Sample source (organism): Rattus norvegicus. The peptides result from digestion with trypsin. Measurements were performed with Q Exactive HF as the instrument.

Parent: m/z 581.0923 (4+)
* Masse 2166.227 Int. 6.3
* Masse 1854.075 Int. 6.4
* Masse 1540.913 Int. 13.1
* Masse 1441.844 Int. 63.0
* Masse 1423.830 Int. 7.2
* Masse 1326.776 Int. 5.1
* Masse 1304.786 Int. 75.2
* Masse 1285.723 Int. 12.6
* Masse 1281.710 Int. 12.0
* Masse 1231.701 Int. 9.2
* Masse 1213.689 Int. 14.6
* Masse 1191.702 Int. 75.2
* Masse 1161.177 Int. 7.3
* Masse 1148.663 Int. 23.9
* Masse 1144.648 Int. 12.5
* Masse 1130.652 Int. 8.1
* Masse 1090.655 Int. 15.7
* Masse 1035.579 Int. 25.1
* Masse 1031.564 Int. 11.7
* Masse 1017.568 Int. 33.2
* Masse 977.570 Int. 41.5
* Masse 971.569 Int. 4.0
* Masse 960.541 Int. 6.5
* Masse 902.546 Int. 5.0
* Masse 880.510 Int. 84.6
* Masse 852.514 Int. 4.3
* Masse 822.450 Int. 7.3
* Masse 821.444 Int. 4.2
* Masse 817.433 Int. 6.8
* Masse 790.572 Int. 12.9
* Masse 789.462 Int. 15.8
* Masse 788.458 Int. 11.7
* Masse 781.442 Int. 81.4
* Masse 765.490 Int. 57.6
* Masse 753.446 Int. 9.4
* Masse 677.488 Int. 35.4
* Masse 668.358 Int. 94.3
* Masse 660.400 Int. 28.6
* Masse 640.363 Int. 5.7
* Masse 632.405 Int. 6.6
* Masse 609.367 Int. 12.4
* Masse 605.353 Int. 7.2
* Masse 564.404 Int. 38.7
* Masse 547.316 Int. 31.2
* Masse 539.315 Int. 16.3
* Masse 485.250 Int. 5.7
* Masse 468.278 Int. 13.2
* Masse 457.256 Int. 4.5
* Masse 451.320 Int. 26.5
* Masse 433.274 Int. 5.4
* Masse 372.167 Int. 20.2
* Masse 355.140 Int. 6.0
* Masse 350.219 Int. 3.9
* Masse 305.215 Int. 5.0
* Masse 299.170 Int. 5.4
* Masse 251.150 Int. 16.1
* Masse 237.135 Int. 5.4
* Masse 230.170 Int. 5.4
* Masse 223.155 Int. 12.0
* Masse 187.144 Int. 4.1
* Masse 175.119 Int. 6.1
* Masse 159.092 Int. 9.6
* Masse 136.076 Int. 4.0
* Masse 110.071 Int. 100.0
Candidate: (+304.21)-YAEIVHLTLPDGTK(+304.21)R
Assignment confidence: very high
Alternatives: -
Modifications: a TMTpro tag on the N-terminus and a TMTpro tag on K14
Chemical formula: C93[13C]14H175N23[15N]4O29
Intensity explained: 68%
From protein: V-type proton ATPase subunit B, brain isoform (Atp6v1b2, P62815)
Measured neutral mass: 2320.340 Da
What each peak is:
ion	m/z
imm H	110.071
imm Y	136.076
y1	175.119
internal HL-CO	223.155
internal VH	237.135
internal HL	251.150
cleaved tag	305.215
internal IVH	350.219
b1	468.278
b2	539.315
a3	640.363
b3	668.358
a4	753.446
y4	765.490
b4	781.442
a5	852.514
b5	880.510
y6-NH3	960.541
y6	977.570
b6	1017.568
y7	1090.655
b7	1130.652
precursor(2+)	1161.177
y8	1191.702
b8-H2O	1213.689
b8	1231.701
y9	1304.786
b9-H2O	1326.776
b10-H2O	1423.830
b10	1441.844
y11	1540.913
y14	1854.075